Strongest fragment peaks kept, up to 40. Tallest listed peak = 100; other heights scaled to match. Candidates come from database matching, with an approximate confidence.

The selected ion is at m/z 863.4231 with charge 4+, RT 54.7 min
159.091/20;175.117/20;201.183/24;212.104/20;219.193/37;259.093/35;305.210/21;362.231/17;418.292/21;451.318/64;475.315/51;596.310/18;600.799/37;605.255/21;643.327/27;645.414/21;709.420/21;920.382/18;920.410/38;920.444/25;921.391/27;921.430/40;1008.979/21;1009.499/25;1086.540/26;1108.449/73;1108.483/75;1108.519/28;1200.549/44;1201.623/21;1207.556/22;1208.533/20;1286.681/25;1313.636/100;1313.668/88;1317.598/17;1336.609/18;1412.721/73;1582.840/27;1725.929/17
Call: (itraq8)-GLPHMMDNLVLGFDDGVQVGMPNEEFER
How sure: 90%
Could also be: none
Modifications: an iTRAQ 8-plex tag on the N-terminus
Elemental formula: C143[13C]7H232N39[15N]O47S3
Calculated monoisotopic mass: 3449.6361 Da
Mass error: +7.9 ppm
Intensity explained: 41%
Cleavages seen: 13 of 27
Precursor neutral mass: 3449.663 Da
Stretches of unproven order: P3-H4, M5-D7, L11-G12, F13-G16, V17-Q18, G20-M21, P22-E27
Peak identities:
1313.668 → b9
1108.483 → y9
1412.721 → b10
475.315 → b2
920.410 → y7
600.799 → b8++
1582.840 → b12
1086.540 → b7
1207.556 → y10
305.210 → whole tag
709.420 → b4
1008.979 → b16++
175.117 → y1
362.231 → b1
1317.598 → y11-H2O

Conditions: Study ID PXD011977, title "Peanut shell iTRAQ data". This sample is of Arachis hypogaea origin. Recorded for this sample: run type: fraction series; material: shell; extract: high-pH reversed-phase peptide fraction; itraq channels: mixed treatment conditions. Enzyme used for proteolysis: trypsin. Instrument: TripleTOF 5600.